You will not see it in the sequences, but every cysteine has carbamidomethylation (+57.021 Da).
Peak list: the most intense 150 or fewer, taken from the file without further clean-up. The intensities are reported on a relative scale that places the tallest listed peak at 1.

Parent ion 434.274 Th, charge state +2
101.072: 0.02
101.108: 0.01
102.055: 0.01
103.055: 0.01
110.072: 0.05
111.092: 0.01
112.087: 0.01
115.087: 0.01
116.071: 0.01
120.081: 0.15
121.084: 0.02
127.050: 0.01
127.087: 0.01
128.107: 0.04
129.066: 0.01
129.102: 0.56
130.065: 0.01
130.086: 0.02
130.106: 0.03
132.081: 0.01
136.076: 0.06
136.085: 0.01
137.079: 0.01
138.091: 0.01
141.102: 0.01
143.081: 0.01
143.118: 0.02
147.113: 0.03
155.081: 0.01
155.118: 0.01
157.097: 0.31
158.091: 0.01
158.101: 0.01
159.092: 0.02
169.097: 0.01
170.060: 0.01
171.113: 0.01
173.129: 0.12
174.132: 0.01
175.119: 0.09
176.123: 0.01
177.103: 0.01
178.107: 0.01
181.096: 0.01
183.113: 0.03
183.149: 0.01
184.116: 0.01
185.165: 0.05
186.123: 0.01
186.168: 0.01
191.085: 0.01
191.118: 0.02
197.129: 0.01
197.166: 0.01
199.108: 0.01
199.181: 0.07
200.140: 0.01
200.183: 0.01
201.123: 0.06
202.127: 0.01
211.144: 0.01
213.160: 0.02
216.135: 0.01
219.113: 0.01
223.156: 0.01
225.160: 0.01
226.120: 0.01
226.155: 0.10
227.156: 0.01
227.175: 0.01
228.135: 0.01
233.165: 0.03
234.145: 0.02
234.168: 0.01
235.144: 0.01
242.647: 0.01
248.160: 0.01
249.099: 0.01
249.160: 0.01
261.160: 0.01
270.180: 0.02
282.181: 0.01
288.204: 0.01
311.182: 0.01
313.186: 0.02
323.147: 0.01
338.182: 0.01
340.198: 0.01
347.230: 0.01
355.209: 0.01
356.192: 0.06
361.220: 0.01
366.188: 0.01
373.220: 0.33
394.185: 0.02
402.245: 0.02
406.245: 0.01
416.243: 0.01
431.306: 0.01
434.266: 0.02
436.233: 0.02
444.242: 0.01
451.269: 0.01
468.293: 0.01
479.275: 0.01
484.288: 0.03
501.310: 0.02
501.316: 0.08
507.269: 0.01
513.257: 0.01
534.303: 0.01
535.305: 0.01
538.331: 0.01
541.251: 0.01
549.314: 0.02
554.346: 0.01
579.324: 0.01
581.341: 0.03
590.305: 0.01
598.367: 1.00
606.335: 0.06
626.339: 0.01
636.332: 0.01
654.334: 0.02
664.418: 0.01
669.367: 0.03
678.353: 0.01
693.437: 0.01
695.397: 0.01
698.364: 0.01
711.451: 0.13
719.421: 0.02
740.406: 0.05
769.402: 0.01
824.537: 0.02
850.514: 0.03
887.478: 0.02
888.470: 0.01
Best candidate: [+43.0058]-ILPKPTR, 90%
Calculated mass: 866.5338 Da
Intensity explained: 61%
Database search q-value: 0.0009
Species: Homo sapiens
Order not fixed by the main ion series: P5-T6
Fragment ions: 101.108 K immonium, 112.087 R-NH3 immonium, 129.102 a(1)+, 130.106 a(1)+ M+1, 157.097 b(1)+, 158.091 y(1)-NH3+, 158.101 b(1)+ M+1, 171.113 internal PT-CO, 175.119 y(1)+, 176.123 y(1)+ M+1, 181.096 internal PT-H2O, 183.149 internal LP-CO, 199.108 internal PT, 211.144 internal LP, 226.155 internal PK, 227.156 internal PK M+1, 242.647 y(4)-NH3++, 270.180 b(2)+, 355.209 y(3)-H2O+, 356.192 y(3)-NH3+, 373.220 y(3)+, 484.288 y(4)-NH3+, 501.316 y(4)+, 581.341 y(5)-NH3+, 598.367 y(5)+, 711.451 y(6)+

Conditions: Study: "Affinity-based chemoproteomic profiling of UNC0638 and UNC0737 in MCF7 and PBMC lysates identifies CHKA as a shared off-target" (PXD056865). The biological material was derived from Homo sapiens. Sample details: strain: MCF7; material: whole cell lysate; extract: affinity pull-down on immobilised UNC0965 (biotinylated UNC0638). The proteins underwent trypsin digestion. Instrument: Q Exactive. These are deconvoluted peaks, so an ion of higher charge, the precursor included, can appear at its 1+ m/z.